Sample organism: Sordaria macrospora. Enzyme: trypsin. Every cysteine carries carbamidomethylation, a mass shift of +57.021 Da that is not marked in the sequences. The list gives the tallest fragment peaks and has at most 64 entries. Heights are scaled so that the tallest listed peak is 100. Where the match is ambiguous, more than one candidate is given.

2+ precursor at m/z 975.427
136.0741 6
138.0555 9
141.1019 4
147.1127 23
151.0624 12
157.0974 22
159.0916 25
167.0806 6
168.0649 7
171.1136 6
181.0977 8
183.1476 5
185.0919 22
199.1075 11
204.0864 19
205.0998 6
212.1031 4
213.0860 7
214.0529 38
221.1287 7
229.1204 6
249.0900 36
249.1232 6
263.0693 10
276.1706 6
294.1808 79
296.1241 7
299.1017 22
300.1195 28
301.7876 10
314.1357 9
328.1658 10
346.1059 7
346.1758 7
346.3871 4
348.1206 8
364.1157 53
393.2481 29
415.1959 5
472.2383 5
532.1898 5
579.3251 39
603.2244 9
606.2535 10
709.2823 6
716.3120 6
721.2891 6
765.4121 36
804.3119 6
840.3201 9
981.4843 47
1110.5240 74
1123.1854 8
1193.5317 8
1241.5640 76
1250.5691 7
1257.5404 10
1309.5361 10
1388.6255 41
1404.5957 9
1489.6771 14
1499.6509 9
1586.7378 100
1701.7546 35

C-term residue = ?
It is lysine (K).

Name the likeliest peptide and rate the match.
TM[Oxidation]DPTFMESEWWVFK
Match probability: 0.99
Next best: n/a

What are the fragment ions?
y1 = 147.11, y2 = 294.18, y3 = 393.25, y4 = 579.33, y5 = 765.41, y7 = 981.48, y8 = 1110.52, y9 = 1241.56, y10 = 1388.63, y11 = 1489.68, y12 = 1586.74, y13 = 1701.75, b2 = 249.09, b3 = 364.12, b6 = 709.28, b7 = 840.32, y2-18 = 276.17, b2-64 = 185.09, b3-64 = 300.12, b3-18 = 346.11, PT-28 internal = 171.11, PT-18 internal = 181.10, PT internal = 199.11, DP internal = 213.09, TF-28 internal = 221.13, TF internal = 249.12, M[Oxidation]D internal = 263.07, DPT-18 internal = 296.12, DPT internal = 314.14, PTF-18 internal = 328.17, PTF internal = 346.18, MES internal = 348.12, PTFME internal = 606.25, Imm-W = 159.09

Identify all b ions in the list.
b2, b3, b6 and b7.